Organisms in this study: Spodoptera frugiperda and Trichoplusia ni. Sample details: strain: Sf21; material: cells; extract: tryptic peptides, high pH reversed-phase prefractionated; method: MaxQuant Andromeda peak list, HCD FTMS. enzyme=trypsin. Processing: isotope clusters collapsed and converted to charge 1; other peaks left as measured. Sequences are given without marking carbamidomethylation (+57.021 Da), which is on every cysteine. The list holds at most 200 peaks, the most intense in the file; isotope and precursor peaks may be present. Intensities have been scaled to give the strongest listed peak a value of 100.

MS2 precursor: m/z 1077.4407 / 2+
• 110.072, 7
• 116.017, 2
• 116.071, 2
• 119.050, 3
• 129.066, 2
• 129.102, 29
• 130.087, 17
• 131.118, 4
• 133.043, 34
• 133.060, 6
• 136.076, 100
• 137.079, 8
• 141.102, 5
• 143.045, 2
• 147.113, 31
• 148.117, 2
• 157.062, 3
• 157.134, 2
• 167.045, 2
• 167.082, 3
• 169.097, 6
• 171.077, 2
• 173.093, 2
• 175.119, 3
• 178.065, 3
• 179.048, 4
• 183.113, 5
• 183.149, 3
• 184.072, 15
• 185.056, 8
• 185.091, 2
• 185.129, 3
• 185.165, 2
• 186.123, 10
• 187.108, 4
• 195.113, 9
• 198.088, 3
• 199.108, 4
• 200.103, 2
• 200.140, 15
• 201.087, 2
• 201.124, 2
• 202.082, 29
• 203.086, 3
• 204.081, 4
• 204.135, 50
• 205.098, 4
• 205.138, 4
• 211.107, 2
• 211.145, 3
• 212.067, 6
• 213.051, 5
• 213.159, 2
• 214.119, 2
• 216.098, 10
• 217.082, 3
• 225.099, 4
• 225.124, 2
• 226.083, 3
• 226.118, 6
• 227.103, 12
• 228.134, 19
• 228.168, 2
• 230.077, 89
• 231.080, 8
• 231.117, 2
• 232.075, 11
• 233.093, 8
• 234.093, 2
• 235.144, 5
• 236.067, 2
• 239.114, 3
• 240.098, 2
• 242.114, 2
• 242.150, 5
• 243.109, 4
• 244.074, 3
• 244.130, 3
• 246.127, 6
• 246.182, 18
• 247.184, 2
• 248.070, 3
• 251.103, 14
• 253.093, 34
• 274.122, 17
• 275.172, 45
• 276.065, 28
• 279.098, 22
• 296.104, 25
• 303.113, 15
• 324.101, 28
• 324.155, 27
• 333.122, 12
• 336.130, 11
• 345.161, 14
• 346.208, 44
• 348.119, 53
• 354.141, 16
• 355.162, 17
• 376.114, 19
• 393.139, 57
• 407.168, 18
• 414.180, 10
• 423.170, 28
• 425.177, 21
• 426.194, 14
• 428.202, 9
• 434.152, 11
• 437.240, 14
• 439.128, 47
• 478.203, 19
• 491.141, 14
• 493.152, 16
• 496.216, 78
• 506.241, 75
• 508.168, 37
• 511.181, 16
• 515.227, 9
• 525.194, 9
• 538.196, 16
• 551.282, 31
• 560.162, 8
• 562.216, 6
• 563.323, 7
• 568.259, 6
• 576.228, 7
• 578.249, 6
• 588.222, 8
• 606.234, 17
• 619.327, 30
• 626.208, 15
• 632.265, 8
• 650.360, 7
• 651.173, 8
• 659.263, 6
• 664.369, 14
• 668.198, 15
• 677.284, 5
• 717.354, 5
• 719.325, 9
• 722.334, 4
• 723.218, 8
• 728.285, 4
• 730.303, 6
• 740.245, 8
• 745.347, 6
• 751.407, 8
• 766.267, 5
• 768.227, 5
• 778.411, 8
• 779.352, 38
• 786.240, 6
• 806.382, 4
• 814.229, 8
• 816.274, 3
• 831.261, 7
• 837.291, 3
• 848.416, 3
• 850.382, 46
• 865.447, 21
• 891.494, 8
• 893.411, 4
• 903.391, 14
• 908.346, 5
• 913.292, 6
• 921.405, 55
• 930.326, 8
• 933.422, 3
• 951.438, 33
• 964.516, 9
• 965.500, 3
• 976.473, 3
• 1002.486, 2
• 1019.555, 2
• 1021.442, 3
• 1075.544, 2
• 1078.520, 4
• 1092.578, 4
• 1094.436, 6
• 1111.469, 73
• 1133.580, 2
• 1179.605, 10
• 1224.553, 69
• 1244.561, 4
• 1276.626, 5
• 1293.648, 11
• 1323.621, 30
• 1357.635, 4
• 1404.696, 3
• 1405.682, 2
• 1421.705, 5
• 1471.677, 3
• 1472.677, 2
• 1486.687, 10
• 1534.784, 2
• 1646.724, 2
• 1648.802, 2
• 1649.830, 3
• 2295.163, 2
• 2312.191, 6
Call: NDYDCYVICTACLCAAGK
Posterior probability: 99%
Modifications: only the fixed ones
Precursor mass error: -0.8 ppm
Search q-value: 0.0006
Residues the ladder does not order: N1-D2, T10-A11
Fragment matches: 129.066 -> int(AG), 129.102 -> y1-H2O, 130.087 -> y1-NH3, 133.043 -> imm. C(cam), 136.076 -> imm. Y, 137.079 -> imm. Y 13C, 147.113 -> y1, 148.117 -> y1 13C, 173.093 -> int(TA), 185.165 -> int(VI-CO), 186.123 -> y2-H2O, 187.108 -> y2-NH3, 200.103 -> int(AAG), 202.082 -> a2, 203.086 -> a2 13C, 204.081 -> int(AC-CO), 204.135 -> y2, 205.138 -> y2 13C, 212.067 -> b2-H2O, 213.051 -> b2-NH3, 213.159 -> int(VI), 230.077 -> b2, 231.080 -> b2 13C, 232.075 -> int(AC), 246.127 -> int(IC-CO), 248.070 -> int(DC-CO), 251.103 -> int(DY-CO), 274.122 -> int(IC), 275.172 -> y3, 276.065 -> int(DC), 279.098 -> int(DY), 296.104 -> int(CY-CO), 303.113 -> int(CAA), 324.101 -> int(CY), 333.122 -> int(CTA), 345.161 -> int(ACL), 346.208 -> y4, 376.114 -> b3-NH3, 393.139 -> b3, 423.170 -> int(CYV), 434.152 -> int(CLC), 439.128 -> int(YDC), 491.141 -> b4-NH3, 493.152 -> int(CTAC), 506.241 -> y5, 508.168 -> b4, 538.196 -> int(DCYV), 619.327 -> y6, 651.173 -> b5-NH3, 668.198 -> b5, 779.352 -> y7, 814.229 -> b6-NH3, 831.261 -> b6, 930.326 -> b7, 933.422 -> y9-H2O, 951.438 -> y9, 1094.436 -> y10-NH3, 1111.469 -> y10, 1224.553 -> y11, 1323.621 -> y12, 1486.687 -> y13, 1646.724 -> y14